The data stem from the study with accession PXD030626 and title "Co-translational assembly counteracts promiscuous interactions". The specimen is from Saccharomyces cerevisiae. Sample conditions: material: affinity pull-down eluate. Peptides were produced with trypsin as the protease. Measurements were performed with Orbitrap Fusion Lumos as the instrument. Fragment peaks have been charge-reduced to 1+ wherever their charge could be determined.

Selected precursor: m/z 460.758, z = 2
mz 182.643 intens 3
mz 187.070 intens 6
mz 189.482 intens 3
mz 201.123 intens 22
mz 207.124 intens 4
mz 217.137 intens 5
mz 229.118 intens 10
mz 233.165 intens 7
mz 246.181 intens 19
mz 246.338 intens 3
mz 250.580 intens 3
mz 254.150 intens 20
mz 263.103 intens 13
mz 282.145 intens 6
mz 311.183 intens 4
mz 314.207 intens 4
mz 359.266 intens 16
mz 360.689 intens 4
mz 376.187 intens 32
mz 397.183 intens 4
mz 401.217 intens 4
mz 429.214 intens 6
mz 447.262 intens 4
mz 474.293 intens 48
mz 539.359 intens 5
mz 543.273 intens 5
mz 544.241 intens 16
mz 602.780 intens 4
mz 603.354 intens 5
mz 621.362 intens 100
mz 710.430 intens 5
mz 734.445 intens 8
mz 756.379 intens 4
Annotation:
- 621.362: y(5)
- 474.293: y(4)
- 376.187: internal IFD
- 201.123: internal DL-CO
- 246.181: y(2)
- 359.266: y(3)
- 544.241: b(5)-H2O
- 263.103: internal FD
- 229.118: internal DL
- 734.445: y(6)
- 429.214: b(4)-H2O
- 187.070: b(2)
- 282.145: b(3)-H2O
- 603.354: y(5)-H2O
- 311.183: y(5)(2+)
Proposed sequence: EGIFDLVK (near certain)
Modified residues: none; Elemental formula: C43H69N9O13; Matched intensity: 77%; Bonds covered: 5 of 7; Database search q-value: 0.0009; Protein's organism: Saccharomyces cerevisiae; Residues the ladder does not order: E1-G2, V7-K8